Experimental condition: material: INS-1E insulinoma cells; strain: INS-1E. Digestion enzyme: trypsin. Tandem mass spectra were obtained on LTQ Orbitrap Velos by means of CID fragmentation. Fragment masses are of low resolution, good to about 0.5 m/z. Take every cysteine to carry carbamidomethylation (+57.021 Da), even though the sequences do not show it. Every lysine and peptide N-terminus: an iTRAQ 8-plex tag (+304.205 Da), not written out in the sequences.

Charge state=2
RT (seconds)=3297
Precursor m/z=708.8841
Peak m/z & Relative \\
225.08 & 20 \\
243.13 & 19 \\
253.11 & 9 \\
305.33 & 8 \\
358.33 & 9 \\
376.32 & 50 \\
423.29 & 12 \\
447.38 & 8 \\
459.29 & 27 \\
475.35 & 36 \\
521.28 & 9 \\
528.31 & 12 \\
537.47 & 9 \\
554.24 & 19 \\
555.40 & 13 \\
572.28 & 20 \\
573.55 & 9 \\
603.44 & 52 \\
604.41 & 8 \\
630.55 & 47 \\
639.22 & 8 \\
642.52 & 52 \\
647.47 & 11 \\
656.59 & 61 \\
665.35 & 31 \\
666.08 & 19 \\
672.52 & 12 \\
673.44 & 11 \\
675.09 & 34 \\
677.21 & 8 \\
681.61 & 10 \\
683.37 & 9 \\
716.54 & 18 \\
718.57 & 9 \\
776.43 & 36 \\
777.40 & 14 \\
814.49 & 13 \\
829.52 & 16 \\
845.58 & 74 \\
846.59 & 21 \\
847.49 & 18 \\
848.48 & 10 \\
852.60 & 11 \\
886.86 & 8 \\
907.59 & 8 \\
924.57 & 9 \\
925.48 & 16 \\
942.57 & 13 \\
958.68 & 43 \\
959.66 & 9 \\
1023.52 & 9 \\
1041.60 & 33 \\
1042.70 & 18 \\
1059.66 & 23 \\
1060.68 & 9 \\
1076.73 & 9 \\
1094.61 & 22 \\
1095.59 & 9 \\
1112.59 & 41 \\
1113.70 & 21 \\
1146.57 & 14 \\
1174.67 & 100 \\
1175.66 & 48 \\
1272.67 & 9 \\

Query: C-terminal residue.
Residue: serine (S).

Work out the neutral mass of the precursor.
Take the m/z, subtract 1.00728, multiply what remains by 2, and you get 1415.754 Da.

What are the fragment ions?
243.13,y(2) +HS
358.33,y(3) +D
459.29,y(4) +T
572.28,y(5) +L
814.49,y(7) +LE
942.57,y(8) +Q
1041.60,y(9) +V
521.28,y(9)²⁺
376.32,b(1) +A
475.35,b(2) +V
603.44,b(3) +Q
716.54,b(4) +L
845.58,b(5) +E
958.68,b(6) +L
1059.66,b(7) +T
1174.67,b(8) +D
656.59,b(9)²⁺ +H
683.37,y(6)-H2O
925.48,y(8)-NH3
1023.52,y(9)-H2O
447.38,a(2)
604.41,b(3) iso1
846.59,b(5) iso1
959.66,b(6) iso1
1060.68,b(7) iso1
1175.66,b(8) iso1

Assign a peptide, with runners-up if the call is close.
#1 AVQLELTDHS (confidence 99%)

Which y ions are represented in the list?
y2, y3, y4, y5, y7, y8 and y9.

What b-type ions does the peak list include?
b1, b2, b3, b4, b5, b6, b7, b8 and b9.